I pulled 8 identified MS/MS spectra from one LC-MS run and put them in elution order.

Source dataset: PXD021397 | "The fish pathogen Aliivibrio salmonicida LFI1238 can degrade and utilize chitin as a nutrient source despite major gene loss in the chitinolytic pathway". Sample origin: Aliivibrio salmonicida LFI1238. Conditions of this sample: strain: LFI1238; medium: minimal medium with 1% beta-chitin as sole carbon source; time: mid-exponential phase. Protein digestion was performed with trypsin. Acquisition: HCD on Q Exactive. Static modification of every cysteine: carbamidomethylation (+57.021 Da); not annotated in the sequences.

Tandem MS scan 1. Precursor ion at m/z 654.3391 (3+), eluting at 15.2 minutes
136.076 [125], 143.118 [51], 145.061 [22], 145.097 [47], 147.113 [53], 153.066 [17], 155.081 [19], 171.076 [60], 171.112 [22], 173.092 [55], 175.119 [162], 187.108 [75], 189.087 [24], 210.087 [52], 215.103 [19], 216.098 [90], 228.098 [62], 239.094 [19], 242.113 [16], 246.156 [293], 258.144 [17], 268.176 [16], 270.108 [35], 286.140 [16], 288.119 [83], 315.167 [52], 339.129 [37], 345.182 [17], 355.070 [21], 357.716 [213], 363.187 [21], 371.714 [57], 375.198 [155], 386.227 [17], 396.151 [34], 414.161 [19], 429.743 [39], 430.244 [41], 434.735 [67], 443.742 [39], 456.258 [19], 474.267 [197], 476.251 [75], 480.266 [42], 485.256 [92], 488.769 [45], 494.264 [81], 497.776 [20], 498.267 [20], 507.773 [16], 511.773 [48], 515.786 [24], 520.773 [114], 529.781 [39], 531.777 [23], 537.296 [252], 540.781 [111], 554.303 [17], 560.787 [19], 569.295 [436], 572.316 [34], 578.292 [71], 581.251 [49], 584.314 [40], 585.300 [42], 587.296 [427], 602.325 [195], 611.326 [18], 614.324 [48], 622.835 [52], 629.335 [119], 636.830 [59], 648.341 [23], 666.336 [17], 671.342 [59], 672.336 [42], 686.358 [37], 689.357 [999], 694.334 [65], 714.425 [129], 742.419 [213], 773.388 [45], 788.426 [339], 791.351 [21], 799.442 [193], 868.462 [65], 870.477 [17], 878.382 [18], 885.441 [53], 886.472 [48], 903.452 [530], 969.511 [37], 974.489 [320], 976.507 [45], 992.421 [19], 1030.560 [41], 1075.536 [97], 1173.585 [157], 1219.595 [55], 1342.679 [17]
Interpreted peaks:
175.119  y1
246.156  y2
375.198  y3
474.267  y4
602.325  y5
689.357  y6
345.182  y6²⁺
788.426  y7
903.452  y8
974.489  y9
1075.536  y10
1219.595  y12
572.316  b5
629.335  b6
742.419  b7
371.714  b7²⁺
799.442  b8
886.472  b9
443.742  b9²⁺
494.264  b10²⁺
529.781  b11²⁺
1173.585  b12
587.296  b12²⁺
636.830  b13²⁺
456.258  y4-H2O
584.314  y5-H2O
585.300  y5-NH3
671.342  y6-H2O
672.336  y6-NH3
885.441  y8-H2O
268.176  b2-NH3
554.303  b5-H2O
611.326  b6-H2O
868.462  b9-H2O
434.735  b9-H2O²⁺
969.511  b10-H2O
485.256  b10-H2O²⁺
520.773  b11-H2O²⁺
578.292  b12-H2O²⁺
714.425  a7
648.341  prec-H2O³⁺
143.118  int(GI-CO)
145.061  int(SG)
145.097  int(TA-CO)
155.081  int(TA-H2O)
171.076  int(ST-H2O)
171.112  int(GI)
173.092  int(TA)
187.108  int(VS)
189.087  int(ST)
215.103  int(DV)
216.098  int(SQ)
258.144  int(SGI)
270.108  int(AES-H2O)
286.140  int(ADV)
288.119  int(AES)
315.167  int(VSQ)
Putative peptide: KRAESGIGSTADVSQVEAR - 99%

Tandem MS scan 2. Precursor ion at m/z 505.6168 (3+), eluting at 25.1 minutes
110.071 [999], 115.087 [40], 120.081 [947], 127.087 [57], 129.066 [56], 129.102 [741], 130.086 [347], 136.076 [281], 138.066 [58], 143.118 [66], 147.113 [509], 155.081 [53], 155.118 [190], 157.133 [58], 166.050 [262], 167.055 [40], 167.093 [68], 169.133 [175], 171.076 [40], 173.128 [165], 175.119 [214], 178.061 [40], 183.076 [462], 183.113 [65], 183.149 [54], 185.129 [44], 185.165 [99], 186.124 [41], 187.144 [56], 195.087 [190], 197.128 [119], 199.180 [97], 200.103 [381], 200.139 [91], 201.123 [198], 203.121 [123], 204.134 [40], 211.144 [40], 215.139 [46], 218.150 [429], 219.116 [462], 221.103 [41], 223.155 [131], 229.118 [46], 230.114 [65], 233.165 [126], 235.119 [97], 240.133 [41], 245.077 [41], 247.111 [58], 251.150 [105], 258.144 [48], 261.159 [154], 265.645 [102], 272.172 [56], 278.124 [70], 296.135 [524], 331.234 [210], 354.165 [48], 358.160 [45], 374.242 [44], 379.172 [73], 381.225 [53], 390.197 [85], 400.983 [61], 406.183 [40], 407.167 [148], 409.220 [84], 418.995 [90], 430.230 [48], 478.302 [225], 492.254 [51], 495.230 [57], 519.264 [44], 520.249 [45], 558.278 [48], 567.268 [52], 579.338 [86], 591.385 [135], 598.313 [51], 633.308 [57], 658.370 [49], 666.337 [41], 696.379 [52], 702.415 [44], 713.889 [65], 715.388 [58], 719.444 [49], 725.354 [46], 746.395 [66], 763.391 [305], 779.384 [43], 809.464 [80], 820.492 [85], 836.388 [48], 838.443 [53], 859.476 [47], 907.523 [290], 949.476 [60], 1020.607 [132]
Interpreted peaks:
147.113  y1
218.150  y2
331.234  y3
478.302  y4
591.385  y5
719.444  y6
820.492  y7
907.523  y8
1020.607  y9
579.338  y10²⁺
658.370  y12²⁺
200.103  b2
495.230  b5
129.102  y1-H2O
130.086  y1-NH3
200.139  y2-H2O
201.123  y2-NH3
702.415  y6-NH3
713.889  y13-NH3²⁺
183.076  b2-NH3
157.133  int(LA-CO)
167.093  int(GH-CO)
185.129  int(LA)
195.087  int(GH)
223.155  int(HI-CO)
230.114  int(QT)
233.165  int(LF-CO)
251.150  int(HI)
261.159  int(LF)
278.124  int(TGH-H2O)
296.135  int(TGH)
374.242  int(LFL)
409.220  int(TGHI)
430.230  int(ISTQ)
110.071  immonium H
120.081  immonium F
Putative peptide: AQTGHISTQLFLAK - 99%

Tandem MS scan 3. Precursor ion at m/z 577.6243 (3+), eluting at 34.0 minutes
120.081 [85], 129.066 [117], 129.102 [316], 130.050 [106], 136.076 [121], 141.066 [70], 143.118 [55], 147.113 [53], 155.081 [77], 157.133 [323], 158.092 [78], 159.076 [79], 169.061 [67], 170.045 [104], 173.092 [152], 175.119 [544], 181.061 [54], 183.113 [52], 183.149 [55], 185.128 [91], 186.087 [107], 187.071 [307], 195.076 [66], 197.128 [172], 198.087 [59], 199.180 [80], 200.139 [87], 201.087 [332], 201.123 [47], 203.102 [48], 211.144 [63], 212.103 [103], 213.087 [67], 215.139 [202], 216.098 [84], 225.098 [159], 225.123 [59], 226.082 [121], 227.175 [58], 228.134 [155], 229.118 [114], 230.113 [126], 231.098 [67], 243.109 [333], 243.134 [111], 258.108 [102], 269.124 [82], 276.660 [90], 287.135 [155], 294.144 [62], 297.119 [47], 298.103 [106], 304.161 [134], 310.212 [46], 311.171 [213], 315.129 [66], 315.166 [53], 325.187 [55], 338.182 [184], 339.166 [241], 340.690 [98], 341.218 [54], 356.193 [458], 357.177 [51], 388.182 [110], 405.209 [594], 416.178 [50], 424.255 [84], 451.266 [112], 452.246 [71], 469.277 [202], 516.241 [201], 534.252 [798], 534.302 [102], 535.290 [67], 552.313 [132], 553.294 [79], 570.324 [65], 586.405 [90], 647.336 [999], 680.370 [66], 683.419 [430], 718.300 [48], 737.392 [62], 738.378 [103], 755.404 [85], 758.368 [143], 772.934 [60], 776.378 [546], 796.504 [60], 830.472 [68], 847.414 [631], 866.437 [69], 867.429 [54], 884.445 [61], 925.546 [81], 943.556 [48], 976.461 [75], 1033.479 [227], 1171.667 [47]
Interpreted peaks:
175.119  y1
304.161  y2
405.209  y3
534.252  y4
647.336  y5
776.378  y6
847.414  y7
976.461  y8
1033.479  y9
243.109  b2
356.193  b3
469.277  b4
570.324  b5
755.404  b7
884.445  b8
158.092  y1-NH3
287.135  y2-NH3
388.182  y3-NH3
516.241  y4-H2O
315.166  y5-H2O²⁺
758.368  y6-H2O
225.098  b2-H2O
226.082  b2-NH3
338.182  b3-H2O
339.166  b3-NH3
451.266  b4-H2O
452.246  b4-NH3
552.313  b5-H2O
553.294  b5-NH3
680.370  b6-H2O
737.392  b7-H2O
738.378  b7-NH3
866.437  b8-H2O
159.076  int(GE-CO)
169.061  int(GE-H2O)
173.092  int(EA-CO)
186.087  int(QG)
187.071  int(GE)
197.128  int(LT-H2O)
199.180  int(IL-CO)
200.139  int(NI-CO)
201.087  int(EA)
203.102  int(ET-CO)
212.103  int(TQ-H2O)
213.087  int(ET-H2O)
215.139  int(LT)
225.123  int(EL-H2O)
227.175  int(IL)
228.134  int(NI)
230.113  int(TQ)
231.098  int(ET)
243.134  int(EL)
258.108  int(GEA)
297.119  int(QGE-H2O)
315.129  int(QGE)
341.218  int(NIL)
416.178  int(TQGE)
Putative peptide: QNILTQGEAELETER - 99%

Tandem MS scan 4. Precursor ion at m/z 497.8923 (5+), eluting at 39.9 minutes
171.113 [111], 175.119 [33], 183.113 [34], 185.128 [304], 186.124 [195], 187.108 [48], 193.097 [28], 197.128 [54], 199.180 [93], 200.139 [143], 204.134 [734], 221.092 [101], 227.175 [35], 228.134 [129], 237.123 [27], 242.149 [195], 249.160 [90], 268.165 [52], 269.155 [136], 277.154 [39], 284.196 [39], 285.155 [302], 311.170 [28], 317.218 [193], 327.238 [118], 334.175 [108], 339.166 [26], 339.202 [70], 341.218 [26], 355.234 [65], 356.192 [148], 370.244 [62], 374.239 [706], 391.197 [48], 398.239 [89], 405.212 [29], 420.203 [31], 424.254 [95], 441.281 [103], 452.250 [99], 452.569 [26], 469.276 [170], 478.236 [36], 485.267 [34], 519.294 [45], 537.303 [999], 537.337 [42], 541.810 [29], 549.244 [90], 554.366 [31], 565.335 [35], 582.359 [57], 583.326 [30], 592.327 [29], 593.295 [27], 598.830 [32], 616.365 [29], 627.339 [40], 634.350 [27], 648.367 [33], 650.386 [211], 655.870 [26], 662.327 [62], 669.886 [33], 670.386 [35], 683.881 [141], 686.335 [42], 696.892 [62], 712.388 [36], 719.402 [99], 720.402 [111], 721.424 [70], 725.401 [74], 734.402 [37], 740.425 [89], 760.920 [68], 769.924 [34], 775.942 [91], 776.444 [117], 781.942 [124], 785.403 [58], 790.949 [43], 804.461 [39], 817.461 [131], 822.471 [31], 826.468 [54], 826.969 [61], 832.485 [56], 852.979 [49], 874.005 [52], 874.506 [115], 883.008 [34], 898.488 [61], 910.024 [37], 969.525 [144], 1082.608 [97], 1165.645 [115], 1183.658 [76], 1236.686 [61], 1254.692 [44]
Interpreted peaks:
204.134  y2
317.218  y3
374.239  y4
537.303  y5
269.155  y5²⁺
650.386  y6
721.424  y7
822.471  y8
185.128  b2
242.149  b3
355.234  b4
469.276  b5
582.359  b6
598.830  b11²⁺
634.350  b12²⁺
683.881  b13²⁺
740.425  b14²⁺
775.942  b15²⁺
832.485  b16²⁺
883.008  b17²⁺
186.124  y2-H2O
187.108  y2-NH3
804.461  y8-H2O
452.250  b5-NH3
565.335  b6-NH3
874.005  b17-H2O²⁺
327.238  a4
441.281  a5
554.366  a6
171.113  int(GI)
193.097  int(YG-CO)
200.139  int(IN-CO)
221.092  int(YG)
228.134  int(IN)
249.160  int(IY-CO)
277.154  int(IY)
284.196  int(AVI)
285.155  int(GIN)
334.175  int(IYG)
341.218  int(INI)
356.192  int(AGIN)
391.197  int(YGIG)
398.239  int(GINI)
405.212  int(AIYG)
686.335  int(PDHKHA)
776.444  b15²⁺ 13C
Putative peptide: IAGINIPDHKHAVIALTAIYGIGK - 99%

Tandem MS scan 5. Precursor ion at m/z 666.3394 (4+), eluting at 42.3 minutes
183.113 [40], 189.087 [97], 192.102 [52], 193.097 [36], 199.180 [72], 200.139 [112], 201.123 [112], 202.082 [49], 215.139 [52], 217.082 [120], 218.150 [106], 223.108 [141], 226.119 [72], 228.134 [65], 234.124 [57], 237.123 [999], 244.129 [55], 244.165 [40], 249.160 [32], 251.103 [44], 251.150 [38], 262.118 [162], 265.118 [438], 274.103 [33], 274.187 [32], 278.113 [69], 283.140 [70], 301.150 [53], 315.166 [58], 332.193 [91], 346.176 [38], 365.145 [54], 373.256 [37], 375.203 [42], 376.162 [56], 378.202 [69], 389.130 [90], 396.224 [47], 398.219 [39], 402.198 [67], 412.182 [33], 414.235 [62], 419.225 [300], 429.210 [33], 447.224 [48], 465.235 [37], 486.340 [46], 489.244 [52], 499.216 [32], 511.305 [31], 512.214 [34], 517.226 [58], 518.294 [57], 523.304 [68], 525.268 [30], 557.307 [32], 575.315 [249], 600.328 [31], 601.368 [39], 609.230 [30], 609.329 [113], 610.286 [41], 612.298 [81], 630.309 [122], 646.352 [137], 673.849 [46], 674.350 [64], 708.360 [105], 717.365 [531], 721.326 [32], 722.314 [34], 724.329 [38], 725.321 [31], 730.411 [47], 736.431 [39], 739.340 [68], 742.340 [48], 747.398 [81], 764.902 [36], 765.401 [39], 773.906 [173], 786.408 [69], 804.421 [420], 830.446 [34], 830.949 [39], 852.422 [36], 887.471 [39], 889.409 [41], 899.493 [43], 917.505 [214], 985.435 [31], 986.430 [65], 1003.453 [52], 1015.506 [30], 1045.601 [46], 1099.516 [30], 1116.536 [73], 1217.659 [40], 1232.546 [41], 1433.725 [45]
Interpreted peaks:
218.150  y2
332.193  y3
419.225  y4
518.294  y5
575.315  y6
646.352  y7
747.398  y8
804.421  y9
917.505  y10
1045.601  y11
523.304  y11²⁺
609.329  y13²⁺
673.849  y14²⁺
1433.725  y15
717.365  y15²⁺
773.906  y16²⁺
830.446  y17²⁺
887.471  y18²⁺
265.118  b2
378.202  b3
465.235  b4
742.340  b6
889.409  b7
1003.453  b8
1116.536  b9
200.139  y2-H2O
201.123  y2-NH3
315.166  y3-NH3
402.198  y4-NH3
557.307  y6-H2O
786.408  y9-H2O
899.493  y10-H2O
600.328  y13-H2O²⁺
708.360  y15-H2O²⁺
764.902  y16-H2O²⁺
765.401  y16-NH3²⁺
447.224  b4-H2O
610.286  b5-H2O
724.329  b6-H2O
725.321  b6-NH3
985.435  b8-H2O
986.430  b8-NH3
1099.516  b9-NH3
237.123  a2
189.087  int(SE-CO)
202.082  int(SN)
217.082  int(SE)
223.108  int(SY-CO)
228.134  int(NL)
234.124  int(NF-CO)
244.129  int(DK)
251.103  int(SY)
262.118  int(NF)
274.103  int(SEG)
278.113  int(YN)
301.150  int(GDK)
365.145  int(SYN)
375.203  int(FNL)
376.162  int(NFN)
389.130  int(SEGD)
414.235  int(GDKL)
489.244  int(NFNL)
512.214  int(SYNF)
674.350  y14²⁺ 13C
830.949  y17²⁺ 13C
Putative peptide: TYISYNFNLISEGDKLGTAGVSNAK - 99%

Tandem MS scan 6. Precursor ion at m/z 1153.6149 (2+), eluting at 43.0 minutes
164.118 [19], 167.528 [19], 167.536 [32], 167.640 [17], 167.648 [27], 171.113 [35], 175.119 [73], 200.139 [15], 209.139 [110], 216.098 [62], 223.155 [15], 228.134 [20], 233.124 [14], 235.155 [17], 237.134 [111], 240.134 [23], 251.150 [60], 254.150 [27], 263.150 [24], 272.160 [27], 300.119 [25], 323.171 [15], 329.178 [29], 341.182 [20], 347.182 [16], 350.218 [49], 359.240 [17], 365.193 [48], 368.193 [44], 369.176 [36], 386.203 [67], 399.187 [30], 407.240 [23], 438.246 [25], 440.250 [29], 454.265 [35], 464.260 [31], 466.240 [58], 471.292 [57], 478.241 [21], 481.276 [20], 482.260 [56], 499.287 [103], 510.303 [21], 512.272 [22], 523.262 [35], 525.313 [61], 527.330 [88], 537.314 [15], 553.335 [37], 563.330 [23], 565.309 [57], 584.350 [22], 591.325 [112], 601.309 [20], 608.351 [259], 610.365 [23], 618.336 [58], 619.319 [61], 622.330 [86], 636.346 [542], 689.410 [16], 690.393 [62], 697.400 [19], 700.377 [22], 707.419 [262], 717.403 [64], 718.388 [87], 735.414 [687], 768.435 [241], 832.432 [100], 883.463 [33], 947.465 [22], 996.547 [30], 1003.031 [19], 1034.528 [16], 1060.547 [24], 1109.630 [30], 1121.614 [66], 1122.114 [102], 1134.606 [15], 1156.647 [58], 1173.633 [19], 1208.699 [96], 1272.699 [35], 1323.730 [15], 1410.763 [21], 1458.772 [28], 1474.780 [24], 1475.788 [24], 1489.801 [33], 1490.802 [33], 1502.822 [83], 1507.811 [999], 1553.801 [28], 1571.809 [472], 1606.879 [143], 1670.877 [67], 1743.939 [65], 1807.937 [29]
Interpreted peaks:
175.119  y1
359.240  y3
527.330  y5
832.432  y8
947.465  y9
1060.547  y10
1173.633  y11
1272.699  y12
1571.809  y15
1670.877  y16
1807.937  y17
171.113  b2
272.160  b3
386.203  b4
499.287  b5
636.346  b6
735.414  b7
1034.528  b10
1474.780  b14
510.303  y5-NH3
610.365  y6-CH4SO
697.400  y7-CH4SO
768.435  y8-CH4SO
883.463  y9-CH4SO
996.547  y10-CH4SO
1109.630  y11-CH4SO
1208.699  y12-CH4SO
1323.730  y13-CH4SO
1410.763  y14-CH4SO
1507.811  y15-CH4SO
1553.801  y15-H2O
1606.879  y16-CH4SO
1743.939  y17-CH4SO
254.150  b3-H2O
368.193  b4-H2O
369.176  b4-NH3
481.276  b5-H2O
482.260  b5-NH3
618.336  b6-H2O
619.319  b6-NH3
717.403  b7-H2O
718.388  b7-NH3
471.292  a5
608.351  a6
707.419  a7
1121.614  prec-CH4SO²⁺
200.139  int(NL-CO)
209.139  int(HV-CO)
216.098  int(TN)
223.155  int(LH-CO)
228.134  int(NL)
237.134  int(HV)
240.134  int(PAA)
251.150  int(LH)
300.119  int(PSD)
350.218  int(LHV)
365.193  int(NLH)
399.187  int(VPSD)
464.260  int(NLHV)
466.240  int(TNLH)
512.272  int(PSDVI)
1122.114  prec-CH4SO²⁺ 13C
1475.788  b14 13C
Putative peptide: GITNLHVPSDVIIDASM(ox)PAALR - 99%

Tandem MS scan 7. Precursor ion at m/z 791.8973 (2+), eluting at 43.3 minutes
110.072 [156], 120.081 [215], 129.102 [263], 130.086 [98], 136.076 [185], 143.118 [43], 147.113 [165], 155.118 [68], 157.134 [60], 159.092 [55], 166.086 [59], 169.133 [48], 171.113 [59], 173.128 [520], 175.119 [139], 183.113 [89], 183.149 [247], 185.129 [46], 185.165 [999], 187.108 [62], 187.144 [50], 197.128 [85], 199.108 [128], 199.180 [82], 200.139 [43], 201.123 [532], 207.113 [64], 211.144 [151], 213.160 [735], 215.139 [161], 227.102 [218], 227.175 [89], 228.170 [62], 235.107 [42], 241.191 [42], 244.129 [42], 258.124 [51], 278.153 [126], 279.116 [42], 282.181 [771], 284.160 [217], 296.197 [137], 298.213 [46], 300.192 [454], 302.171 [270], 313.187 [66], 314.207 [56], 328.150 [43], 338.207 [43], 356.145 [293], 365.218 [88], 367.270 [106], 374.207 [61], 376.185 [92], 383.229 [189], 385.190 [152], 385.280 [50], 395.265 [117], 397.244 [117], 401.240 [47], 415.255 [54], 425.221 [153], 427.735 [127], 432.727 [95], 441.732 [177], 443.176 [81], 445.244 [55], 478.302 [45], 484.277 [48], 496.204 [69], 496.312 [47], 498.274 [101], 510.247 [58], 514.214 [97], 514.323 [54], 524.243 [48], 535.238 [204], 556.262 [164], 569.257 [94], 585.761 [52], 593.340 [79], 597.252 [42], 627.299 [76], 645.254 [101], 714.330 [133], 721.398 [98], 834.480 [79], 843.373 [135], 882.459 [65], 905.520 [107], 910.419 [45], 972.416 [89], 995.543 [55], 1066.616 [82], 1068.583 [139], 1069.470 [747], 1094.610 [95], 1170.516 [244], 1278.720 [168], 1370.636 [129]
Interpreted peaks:
147.113  y1
278.153  y2
425.221  y3
556.262  y4
627.299  y5
714.330  y6
843.373  y7
972.416  y8
1069.470  y9
535.238  y9²⁺
1170.516  y10
585.761  y10²⁺
1370.636  y12
213.160  b2
300.192  b3
514.323  b5
129.102  y1-H2O
130.086  y1-NH3
282.181  b3-H2O
395.265  b4-H2O
496.312  b5-H2O
185.165  a2
171.113  int(TP-CO)
173.128  int(LS-CO)
183.113  int(LS-H2O)
187.144  int(IT-CO)
197.128  int(IT-H2O)
199.108  int(TP)
201.123  int(LS)
215.139  int(IT)
227.102  int(PE)
279.116  int(MF)
284.160  int(SIT-H2O)
296.197  int(LSI-H2O)
302.171  int(SIT)
314.207  int(LSI)
328.150  int(TPE)
356.145  int(PEE)
415.255  int(LSIT)
443.176  int(PEES)
514.214  int(PEESA)
645.254  int(PEESAM)
120.081  immonium F
Putative peptide: VLSITPEESAMFMK - 99%

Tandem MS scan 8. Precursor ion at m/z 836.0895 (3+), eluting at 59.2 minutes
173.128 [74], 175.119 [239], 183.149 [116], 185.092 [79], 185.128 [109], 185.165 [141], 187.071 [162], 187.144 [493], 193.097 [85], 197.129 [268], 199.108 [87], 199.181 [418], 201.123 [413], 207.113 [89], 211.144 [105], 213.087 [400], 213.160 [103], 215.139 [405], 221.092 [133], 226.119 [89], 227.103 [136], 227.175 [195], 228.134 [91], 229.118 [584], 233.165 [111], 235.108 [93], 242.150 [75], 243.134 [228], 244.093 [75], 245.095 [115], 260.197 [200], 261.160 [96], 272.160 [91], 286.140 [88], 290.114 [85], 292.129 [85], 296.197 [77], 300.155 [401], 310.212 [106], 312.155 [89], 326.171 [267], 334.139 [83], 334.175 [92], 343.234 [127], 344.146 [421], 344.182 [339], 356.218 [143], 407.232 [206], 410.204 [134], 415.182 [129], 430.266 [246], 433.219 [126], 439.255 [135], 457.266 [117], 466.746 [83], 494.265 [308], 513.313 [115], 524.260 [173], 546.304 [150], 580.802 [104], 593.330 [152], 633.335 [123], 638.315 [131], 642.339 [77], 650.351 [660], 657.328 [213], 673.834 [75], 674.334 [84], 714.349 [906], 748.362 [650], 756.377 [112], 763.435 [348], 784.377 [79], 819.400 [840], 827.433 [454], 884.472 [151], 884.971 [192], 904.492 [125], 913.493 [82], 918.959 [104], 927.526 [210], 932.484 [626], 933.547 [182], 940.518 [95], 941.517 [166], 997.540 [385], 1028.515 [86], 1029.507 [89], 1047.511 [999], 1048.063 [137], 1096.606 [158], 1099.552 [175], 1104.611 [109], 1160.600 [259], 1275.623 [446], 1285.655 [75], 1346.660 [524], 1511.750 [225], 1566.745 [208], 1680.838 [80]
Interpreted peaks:
260.197  y2
407.232  y3
494.265  y4
657.328  y5
714.349  y6
827.433  y7
940.518  y8
997.540  y9
433.219  b3
546.304  b4
633.335  b5
748.362  b6
819.400  b7
410.204  b7²⁺
932.484  b8
466.746  b8²⁺
1047.511  b9
524.260  b9²⁺
1160.600  b10
580.802  b10²⁺
1275.623  b11
638.315  b11²⁺
1346.660  b12
673.834  b12²⁺
1566.745  b14
343.234  y3-CH4SO
430.266  y4-CH4SO
593.330  y5-CH4SO
650.351  y6-CH4SO
763.435  y7-CH4SO
933.547  y9-CH4SO
1096.606  y10-CH4SO
1028.515  y19-H2O²⁺
1029.507  b9-H2O
904.492  a8
173.128  int(LS-CO)
185.128  int(AI)
187.071  int(DA)
193.097  int(YG-CO)
199.181  int(LI-CO)
201.123  int(LS)
207.113  int(AY-CO)
215.139  int(EL-CO)
221.092  int(YG)
227.175  int(LI)
229.118  int(ID)
235.108  int(AY)
243.134  int(EL)
292.129  int(AYG)
300.155  int(DAI)
334.175  int(YGL)
344.146  int(DLD)
415.182  int(DAID)
674.334  b12²⁺ 13C
Putative peptide: RFELSDAIDLDAYGLIGYSM(ox)LK - 99%